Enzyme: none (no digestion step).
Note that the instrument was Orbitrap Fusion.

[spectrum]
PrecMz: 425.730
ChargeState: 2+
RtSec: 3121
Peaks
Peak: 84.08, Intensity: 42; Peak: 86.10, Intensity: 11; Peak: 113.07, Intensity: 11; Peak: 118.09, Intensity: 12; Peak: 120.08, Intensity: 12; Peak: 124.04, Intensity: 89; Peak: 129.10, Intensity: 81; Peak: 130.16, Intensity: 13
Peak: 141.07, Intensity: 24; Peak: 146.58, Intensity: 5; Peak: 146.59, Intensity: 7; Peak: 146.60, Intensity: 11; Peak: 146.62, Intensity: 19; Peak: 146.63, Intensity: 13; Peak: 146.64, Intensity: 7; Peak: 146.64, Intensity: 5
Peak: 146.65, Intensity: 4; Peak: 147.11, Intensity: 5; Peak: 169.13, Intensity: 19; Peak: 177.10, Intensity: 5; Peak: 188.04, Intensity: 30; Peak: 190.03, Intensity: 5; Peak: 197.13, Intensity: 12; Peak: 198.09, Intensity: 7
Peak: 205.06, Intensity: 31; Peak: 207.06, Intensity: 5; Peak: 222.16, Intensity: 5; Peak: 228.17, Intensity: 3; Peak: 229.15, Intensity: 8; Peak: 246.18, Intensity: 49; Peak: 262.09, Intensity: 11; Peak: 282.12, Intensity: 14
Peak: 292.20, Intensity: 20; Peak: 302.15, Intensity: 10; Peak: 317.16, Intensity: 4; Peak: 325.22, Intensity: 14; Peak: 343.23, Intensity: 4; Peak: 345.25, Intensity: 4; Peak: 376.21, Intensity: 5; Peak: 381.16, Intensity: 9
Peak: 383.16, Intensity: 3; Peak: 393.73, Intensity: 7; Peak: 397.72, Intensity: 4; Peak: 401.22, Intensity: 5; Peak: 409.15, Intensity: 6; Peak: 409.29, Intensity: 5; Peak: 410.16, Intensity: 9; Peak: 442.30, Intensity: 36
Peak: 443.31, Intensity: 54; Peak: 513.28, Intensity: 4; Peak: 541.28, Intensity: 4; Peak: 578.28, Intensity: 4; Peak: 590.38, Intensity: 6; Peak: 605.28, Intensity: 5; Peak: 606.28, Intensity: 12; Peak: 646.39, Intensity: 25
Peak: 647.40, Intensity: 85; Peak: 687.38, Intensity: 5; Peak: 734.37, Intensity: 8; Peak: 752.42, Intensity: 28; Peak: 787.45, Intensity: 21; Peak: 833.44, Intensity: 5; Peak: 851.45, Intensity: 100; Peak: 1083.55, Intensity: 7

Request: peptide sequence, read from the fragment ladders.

The uncharged mass of the precursor at m/z 425.730 (2+) is 849.445 Da.

We read the y series from the C-terminus, starting from water plus a proton (19.018):
y1 118.09: +99.07 = V
y2 246.18: +128.09 = K
y3 345.25: +99.07 = V
y4 442.30: +97.05 = P
y6 646.39: +204.09 = a gap, perhaps F + G
Spacing between the final y ion and MH+: 204.06 = a gap, perhaps C + T, or G + M(+15.99)

b series | from N-terminus | start H+ (1.007):
b2 205.06: +204.05 = a gap, perhaps C + T, or G + M(+15.99)
b3 262.09: +57.03 = G
b4 409.15: +147.06 = F
b6 605.28: +196.13 = a gap, perhaps P + V
From the final b ion to the full peptide (MH+, water subtracted): 227.16 = a gap, perhaps K + V

Partial sequence: [204.05]GFPVKV.

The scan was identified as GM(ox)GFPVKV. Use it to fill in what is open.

204.05 Da is GM(ox), whose residues add up to 204.057.
Whole peptide: calculated 849.442 Da, measured 849.445.

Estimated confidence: 0.99
What each peak is:
246.18 y2+
84.08 immonium K-NH3
442.30 y4+
205.06 b2+
646.39 y6+
141.07 b2-CH4SO+
120.08 immonium F
118.09 y1+
262.09 b3+
381.16 a4+
229.15 y2-NH3+
198.09 b3-CH4SO+
393.73 precursor-CH4SO++
409.15 b4+
605.28 b6+
541.28 b6-CH4SO+
345.25 y3+
228.17 y2-H2O+